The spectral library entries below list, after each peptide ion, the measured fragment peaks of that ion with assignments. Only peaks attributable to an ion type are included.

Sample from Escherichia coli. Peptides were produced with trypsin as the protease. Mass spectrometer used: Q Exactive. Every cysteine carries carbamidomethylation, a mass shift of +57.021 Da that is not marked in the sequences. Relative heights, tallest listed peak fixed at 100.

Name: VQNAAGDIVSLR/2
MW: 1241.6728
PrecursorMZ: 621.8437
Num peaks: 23
86.097 90 Imm-L/I
87.056 8 Imm-N
101.071 40 Imm-Q
129.066 8 int(AG)
158.092 15 y1-NH3
175.119 23 y1
186.087 34 int(NA)
211.107 42 b2-NH3
228.134 100 b2
243.109 29 int(QN)
257.124 7 int(NAA)
314.148 14 int(QNA)
342.176 23 b3
375.236 26 y3
413.215 6 b4
474.306 9 y4
587.387 34 y5
702.411 15 y6
759.433 47 y7
830.471 60 y8
901.510 27 y9
998.526 8 y10-NH3
1015.555 92 y10
Match confidence: 0.99

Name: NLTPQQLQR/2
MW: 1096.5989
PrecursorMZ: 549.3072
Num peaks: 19
84.045 12 Imm-Q-NH3
86.097 100 Imm-L/I
101.071 6 Imm-Q
112.087 3 Imm-R-NH3
158.092 4 y1-NH3
175.119 51 y1
200.139 73 a2
211.107 14 b2-NH3
215.139 3 int(LT)
226.119 5 int(PQ)
228.134 65 b2
303.176 5 y2
312.155 5 b3-NH3
329.181 17 b3
354.177 4 int(PQQ)
544.320 6 y4
672.376 5 y5
769.430 98 y6
870.477 28 y7
Match confidence: 0.99

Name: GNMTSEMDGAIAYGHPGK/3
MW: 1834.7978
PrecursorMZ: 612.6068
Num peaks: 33
129.103 26 y1-H2O
130.086 8 y1-NH3
136.076 27 Imm-Y
147.113 20 y1
155.045 41 b2-NH3
157.133 6 int(AI-CO)
171.077 9 int(TS-H2O)
172.072 100 b2
185.129 6 int(AI)
189.087 23 int(TS)
204.135 20 y2
205.101 14 int(MT-CO)
217.082 40 int(SE)
233.096 19 int(MT)
244.093 16 int(DGA)
286.086 9 b3-NH3
300.119 14 int(TSE-H2O)
301.186 75 y3
303.112 7 b3
318.129 7 int(TSE)
358.151 7 int(YGH)
387.134 8 b4-NH3
429.188 19 int(AYGH)
438.246 7 y4
449.173 6 int(MTSE)
495.264 27 y5
658.331 39 y6
729.368 61 y7
842.453 19 y8
913.492 5 y9
970.512 7 y10
1085.534 29 y11
1216.580 6 y12
Match confidence: 0.99

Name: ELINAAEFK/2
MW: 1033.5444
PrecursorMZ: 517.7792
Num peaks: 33
84.045 6 Imm-E-H2O
84.081 7 Imm-K-NH3
86.097 100 Imm-L/I
102.055 6 a1
115.087 5 int(AA-CO)
120.081 11 Imm-F
129.102 6 y1-H2O
130.086 4 y1-NH3
143.081 3 int(AA)
147.112 9 y1
158.092 2 int(NA-CO)
173.092 1 int(AE-CO)
186.087 5 int(NA)
201.085 1 int(AE)
215.139 31 a2
225.123 5 b2-H2O
228.134 5 int(IN)
243.133 8 b2
257.123 3 int(NAA)
272.125 1 int(AAE)
276.171 2 y2-H2O
294.180 16 y2
299.172 2 int(INA)
338.207 2 b3-H2O
386.165 4 int(NAAE)
405.214 4 y3-H2O
423.223 3 y3
494.260 5 y4
523.285 2 b5-H2O
565.297 6 y5
662.314 3 y6-NH3
679.340 14 y6
792.426 7 y7
Match confidence: 0.99